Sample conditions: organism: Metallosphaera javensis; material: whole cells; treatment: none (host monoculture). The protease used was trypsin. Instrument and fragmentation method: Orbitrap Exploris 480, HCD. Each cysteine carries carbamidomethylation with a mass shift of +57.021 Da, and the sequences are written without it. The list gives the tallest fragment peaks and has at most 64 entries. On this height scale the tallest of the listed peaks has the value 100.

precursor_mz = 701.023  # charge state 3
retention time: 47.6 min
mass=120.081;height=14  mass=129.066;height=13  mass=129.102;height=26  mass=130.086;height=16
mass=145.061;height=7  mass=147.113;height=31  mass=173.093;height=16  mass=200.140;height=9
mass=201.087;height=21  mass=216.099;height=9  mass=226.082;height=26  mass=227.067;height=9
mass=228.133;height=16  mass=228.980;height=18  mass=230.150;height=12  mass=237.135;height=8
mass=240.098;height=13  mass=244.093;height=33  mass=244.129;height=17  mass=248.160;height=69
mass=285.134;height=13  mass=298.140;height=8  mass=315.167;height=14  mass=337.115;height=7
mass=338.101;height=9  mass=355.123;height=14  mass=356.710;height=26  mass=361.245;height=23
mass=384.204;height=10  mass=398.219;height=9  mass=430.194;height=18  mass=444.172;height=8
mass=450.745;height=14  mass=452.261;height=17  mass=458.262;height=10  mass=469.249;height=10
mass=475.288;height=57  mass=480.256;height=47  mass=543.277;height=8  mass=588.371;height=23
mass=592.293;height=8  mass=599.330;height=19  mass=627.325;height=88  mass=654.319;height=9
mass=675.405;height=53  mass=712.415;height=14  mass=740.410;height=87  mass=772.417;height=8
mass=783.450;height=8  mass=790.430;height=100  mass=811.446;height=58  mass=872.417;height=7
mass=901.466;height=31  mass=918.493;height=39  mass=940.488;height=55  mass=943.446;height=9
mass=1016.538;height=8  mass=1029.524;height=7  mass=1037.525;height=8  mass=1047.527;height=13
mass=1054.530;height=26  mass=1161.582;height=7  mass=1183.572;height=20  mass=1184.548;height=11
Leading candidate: SGVVHFIAENEQDSINITK (very strong, 99%)
Chemical formula: C91H145N25O32 | Theoretical neutral mass: 2100.0487 Da | Share of listed intensity explained: 87% | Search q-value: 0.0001 | Precursor neutral mass: 2100.047 Da
Marked peaks:
mass=120.081;height=14[imm F]  mass=129.066;height=13[unassigned]  mass=129.102;height=26[y1-18]  mass=130.086;height=16[y1-17]
mass=145.061;height=7[b2]  mass=147.113;height=31[y1]  mass=173.093;height=16[int(AE-28)]  mass=200.140;height=9[int(IN-28)]
mass=201.087;height=21[int(AE)]  mass=216.099;height=9[int(EN-28)]  mass=226.082;height=26[int(EN-18)]  mass=227.067;height=9[unassigned]
mass=228.133;height=16[int(IN)]  mass=228.980;height=18[unassigned]  mass=230.150;height=12[y2-18]  mass=237.135;height=8[int(VH)]
mass=240.098;height=13[unassigned]  mass=244.093;height=33[int(EN)]  mass=244.129;height=17[b3]  mass=248.160;height=69[y2]
mass=285.134;height=13[int(HF)]  mass=298.140;height=8[unassigned]  mass=315.167;height=14[int(SIN)]  mass=337.115;height=7[unassigned]
mass=338.101;height=9[unassigned]  mass=355.123;height=14[unassigned]  mass=356.710;height=26[unassigned]  mass=361.245;height=23[y3]
mass=384.204;height=10[int(VHF)]  mass=398.219;height=9[int(HFI)]  mass=430.194;height=18[int(DSIN)]  mass=444.172;height=8[int(AENE)]
mass=450.745;height=14[y8-18^2]  mass=452.261;height=17[a5]  mass=458.262;height=10[y4-17]  mass=469.249;height=10[unassigned]
mass=475.288;height=57[y4]  mass=480.256;height=47[b5]  mass=543.277;height=8[unassigned]  mass=588.371;height=23[y5]
mass=592.293;height=8[b11^2]  mass=599.330;height=19[a6]  mass=627.325;height=88[b6]  mass=654.319;height=9[unassigned]
mass=675.405;height=53[y6]  mass=712.415;height=14[a7]  mass=740.410;height=87[b7]  mass=772.417;height=8[y7-18]
mass=783.450;height=8[a8]  mass=790.430;height=100[y7]  mass=811.446;height=58[b8]  mass=872.417;height=7[unassigned]
mass=901.466;height=31[y8-17]  mass=918.493;height=39[y8]  mass=940.488;height=55[b9]  mass=943.446;height=9[unassigned]
mass=1016.538;height=8[unassigned]  mass=1029.524;height=7[y9-18]  mass=1037.525;height=8[unassigned]  mass=1047.527;height=13[y9]
mass=1054.530;height=26[b10]  mass=1161.582;height=7[y10]  mass=1183.572;height=20[b11]  mass=1184.548;height=11[unassigned]